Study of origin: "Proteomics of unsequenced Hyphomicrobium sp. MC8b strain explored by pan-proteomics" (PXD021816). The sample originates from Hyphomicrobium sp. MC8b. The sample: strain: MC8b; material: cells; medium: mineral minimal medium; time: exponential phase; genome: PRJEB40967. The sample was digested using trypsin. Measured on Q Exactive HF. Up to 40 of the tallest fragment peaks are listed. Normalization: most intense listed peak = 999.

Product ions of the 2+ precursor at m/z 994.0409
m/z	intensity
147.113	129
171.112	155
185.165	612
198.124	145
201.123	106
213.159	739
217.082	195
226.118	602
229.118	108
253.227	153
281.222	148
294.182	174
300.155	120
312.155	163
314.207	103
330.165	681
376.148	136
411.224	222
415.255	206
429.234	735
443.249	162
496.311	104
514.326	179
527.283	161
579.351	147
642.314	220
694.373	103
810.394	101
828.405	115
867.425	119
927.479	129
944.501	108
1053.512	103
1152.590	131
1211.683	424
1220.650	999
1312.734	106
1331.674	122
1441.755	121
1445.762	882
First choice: GLEFVETPGLGWIKGEVR
Chance of being right: 90%
Theoretical neutral mass: 1986.0575 Da
Explained intensity: 9%
Cleavages seen: 5 of 17
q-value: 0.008
Precursor neutral mass: 1986.067 Da
Explained peaks:
171.112	b2
300.155	b3
1211.683	y11
1312.734	y12
1441.755	y13